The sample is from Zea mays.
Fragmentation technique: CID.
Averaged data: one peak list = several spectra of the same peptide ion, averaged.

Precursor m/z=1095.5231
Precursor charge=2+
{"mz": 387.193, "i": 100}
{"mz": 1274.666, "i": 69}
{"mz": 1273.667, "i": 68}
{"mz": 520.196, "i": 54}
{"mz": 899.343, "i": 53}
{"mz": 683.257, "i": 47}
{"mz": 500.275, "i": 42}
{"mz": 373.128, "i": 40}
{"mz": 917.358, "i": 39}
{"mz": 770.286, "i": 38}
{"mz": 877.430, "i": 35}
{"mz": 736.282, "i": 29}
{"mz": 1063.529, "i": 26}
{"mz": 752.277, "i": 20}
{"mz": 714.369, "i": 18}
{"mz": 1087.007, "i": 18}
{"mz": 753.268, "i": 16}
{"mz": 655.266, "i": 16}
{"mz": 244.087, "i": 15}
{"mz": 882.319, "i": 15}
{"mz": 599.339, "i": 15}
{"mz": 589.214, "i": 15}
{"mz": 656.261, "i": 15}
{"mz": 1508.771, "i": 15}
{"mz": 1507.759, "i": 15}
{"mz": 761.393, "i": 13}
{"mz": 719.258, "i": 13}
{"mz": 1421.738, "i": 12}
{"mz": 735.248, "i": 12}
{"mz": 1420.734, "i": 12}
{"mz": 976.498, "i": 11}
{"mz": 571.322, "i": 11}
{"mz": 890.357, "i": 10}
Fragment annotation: 387.193 y3 +PDR, 500.275 y4 +I, 599.339 y5 +V, 714.369 y6 +D, 877.430 y7 +Y, 976.498 y8 +V, 1063.529 y9 +S, 1273.667 y11 +PI, 1420.734 y12 +F, 1507.759 y13 +S, 244.087 b2 +NE, 373.128 b3 +E, 520.196 b4 +F, 683.257 b5 +Y, 770.286 b6 +S, 917.358 b7 +F, 752.277 b6-18, 753.268 b6-17, 899.343 b7-18, 655.266 a5, 1087.007 p-17^2+, 1274.666 y11 13C, 1421.738 y12 13C, 1508.771 y13 13C
Sequence: NEEFYSFPISVYDVIPDR [almost certain]
Mods: none
Formula: C102H144N22O32
Monoisotopic mass: 2189.0317 Da
Bonds covered: 13 of 17
Stretches of unproven order: N1-E2, P8-I9, P16-R18